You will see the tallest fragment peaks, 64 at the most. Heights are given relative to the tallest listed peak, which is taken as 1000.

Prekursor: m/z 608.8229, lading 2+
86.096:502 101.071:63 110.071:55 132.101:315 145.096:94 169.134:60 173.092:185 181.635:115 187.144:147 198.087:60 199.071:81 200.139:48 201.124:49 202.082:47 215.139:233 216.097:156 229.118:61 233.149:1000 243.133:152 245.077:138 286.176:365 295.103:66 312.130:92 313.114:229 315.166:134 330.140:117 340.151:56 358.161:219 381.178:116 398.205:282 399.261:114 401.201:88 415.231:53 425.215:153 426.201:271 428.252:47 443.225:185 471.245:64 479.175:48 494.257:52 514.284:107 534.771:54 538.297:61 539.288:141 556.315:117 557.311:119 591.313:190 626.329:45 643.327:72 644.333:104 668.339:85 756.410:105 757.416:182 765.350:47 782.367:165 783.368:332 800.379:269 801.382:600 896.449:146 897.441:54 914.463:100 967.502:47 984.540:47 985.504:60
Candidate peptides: {"QSNILEDLATL": "confident, 99%"}
Calculated mass: 1215.6347 Da; Error: -2.8 ppm; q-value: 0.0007; Measured neutral mass: 1215.631 Da; Specificity: one end was not made by the enzyme
Annotated peaks: 132.10 (y1) | 233.15 (y2) | 216.10 (b2) | 330.14 (b3) | 443.23 (b4) | 556.32 (b5) | 800.38 (b7) | 215.14 (y2-H2O) | 286.18 (y3-H2O) | 399.26 (y4-H2O) | 514.28 (y5-H2O) | 643.33 (y6-H2O) | 756.41 (y7-H2O) | 198.09 (b2-H2O) | 199.07 (b2-NH3) | 312.13 (b3-H2O) | 313.11 (b3-NH3) | 425.22 (b4-H2O) | 426.20 (b4-NH3) | 538.30 (b5-H2O) | 539.29 (b5-NH3) | 782.37 (b7-H2O) | 101.07 (a1) | 415.23 (a4) | 145.10 (internal AT-CO) | 173.09 (internal AT) | 201.12 (internal DL-CO) | 202.08 (internal SN) | 229.12 (internal DL) | 243.13 (internal LE) | 245.08 (internal ED) | 315.17 (internal SNI) | 340.15 (internal LED-H2O) | 358.16 (internal LED) | 401.20 (internal DLAT) | 428.25 (internal SNIL) | 471.25 (internal ILED) | 86.10 (Imm-L/I)

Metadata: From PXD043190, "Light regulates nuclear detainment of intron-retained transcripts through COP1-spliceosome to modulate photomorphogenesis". Sample: Arabidopsis thaliana. Sample conditions: genotype: DCS2 overexpression (YFP tag); treatment: immunoprecipitation bait DCS2 (YFP tag). Protein cleavage by trypsin. MS2 spectra: HCD, acquired on Orbitrap Fusion.